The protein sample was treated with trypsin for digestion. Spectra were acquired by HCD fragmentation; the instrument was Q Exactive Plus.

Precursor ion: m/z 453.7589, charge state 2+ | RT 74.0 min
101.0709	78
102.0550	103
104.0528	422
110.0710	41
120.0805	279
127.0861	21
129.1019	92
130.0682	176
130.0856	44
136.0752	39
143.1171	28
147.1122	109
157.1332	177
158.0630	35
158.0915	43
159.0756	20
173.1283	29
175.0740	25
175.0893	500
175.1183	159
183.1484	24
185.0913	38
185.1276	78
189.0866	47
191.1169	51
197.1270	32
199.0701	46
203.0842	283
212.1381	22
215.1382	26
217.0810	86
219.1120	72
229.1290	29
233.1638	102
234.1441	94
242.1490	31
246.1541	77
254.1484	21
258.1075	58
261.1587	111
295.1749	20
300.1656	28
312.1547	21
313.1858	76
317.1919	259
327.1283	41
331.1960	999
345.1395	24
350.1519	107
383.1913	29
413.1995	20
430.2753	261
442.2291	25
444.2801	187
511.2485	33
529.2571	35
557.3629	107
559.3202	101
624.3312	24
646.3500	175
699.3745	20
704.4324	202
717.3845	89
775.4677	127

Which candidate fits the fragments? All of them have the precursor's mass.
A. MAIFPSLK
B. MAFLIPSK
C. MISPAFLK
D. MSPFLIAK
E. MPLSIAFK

B, namely MAFLIPSK. b and y ions that find a matching peak: 5 for A, 9 for B, 2 for C, 2 for D and 2 for E.

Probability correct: 99%
Fragment matches:
331.1960: y3+
175.0893: a2+
104.0528: immonium M
203.0842: b2+
120.0805: immonium F
704.4324: y6+
444.2801: y4+
775.4677: y7+
261.1587: internal-FL
147.1122: y1+
350.1519: b3+
557.3629: y5+
233.1638: internal-FL-CO
234.1441: y2+
129.1019: y1-H2O+
313.1858: y3-H2O+
219.1120: internal-AF
191.1169: internal-AF-CO
130.0856: y1-NH3+
185.0913: internal-PS
Likely co-fragmented peptide: ALQESLASELAAR, 3+, precursor 453.58. Ions: y1+ 175.1183, b2+ 185.1276, y2+ 246.1541, y3+ 317.1919, y4+ 430.2753, b4+ 442.2291, b5+ 529.2571, y5+ 559.3202, y6+ 646.3500, y7+ 717.3845